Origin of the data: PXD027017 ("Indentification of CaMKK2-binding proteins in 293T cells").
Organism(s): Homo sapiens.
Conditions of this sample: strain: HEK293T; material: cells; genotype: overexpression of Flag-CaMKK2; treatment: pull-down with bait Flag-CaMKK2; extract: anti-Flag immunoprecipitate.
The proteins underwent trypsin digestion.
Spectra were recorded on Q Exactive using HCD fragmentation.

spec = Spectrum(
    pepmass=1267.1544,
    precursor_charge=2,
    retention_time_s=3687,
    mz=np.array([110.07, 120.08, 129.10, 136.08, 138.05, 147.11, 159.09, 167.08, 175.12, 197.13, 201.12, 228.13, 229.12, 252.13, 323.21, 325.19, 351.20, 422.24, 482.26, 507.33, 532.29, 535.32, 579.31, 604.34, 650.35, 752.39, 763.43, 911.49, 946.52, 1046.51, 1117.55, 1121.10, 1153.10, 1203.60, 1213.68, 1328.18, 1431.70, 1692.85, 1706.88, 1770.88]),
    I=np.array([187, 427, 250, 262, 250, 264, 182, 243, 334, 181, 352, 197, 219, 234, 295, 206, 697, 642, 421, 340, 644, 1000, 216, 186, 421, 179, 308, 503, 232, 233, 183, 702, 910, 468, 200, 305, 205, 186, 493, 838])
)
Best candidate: DLPPGVALPLESNLAFM[+15.9949]NGVSFTK [fairly confident]
Modified residues: oxidation on M17; Formula: C115H181N27O35S; Precursor mass error: +0.3 ppm; Matched intensity: 66%; Cleavages seen: 10 of 23; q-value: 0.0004; Protein match: Iron-sulfur cluster assembly factor IBA57, mitochondrial (IBA57, Q5T440); Protein's organism: Homo sapiens; Order not shown by the fragments: D1-L2, P3-V6, P9-E11, S12-L14, F16-M17, N18-V20, S21-T23
Interpreted peaks: int PPGVAL = 535.32, y22++ = 1153.10, y16 = 1770.88, y22-CH4SO++ = 1121.10, int PPGV = 351.20, int PPGVA = 422.24, y16-CH4SO = 1706.88, imm(F) = 120.08, y4 = 482.26, b7 = 650.35, a2 = 201.12, b8 = 763.43, y1 = 147.11, y1-H2O = 129.10, int PPG = 252.13, y9 = 1046.51, b2 = 229.12, b6 = 579.31, int PGVA = 325.19, y13 = 1431.70, int GVA = 228.13, y10 = 1117.55, y7 = 752.39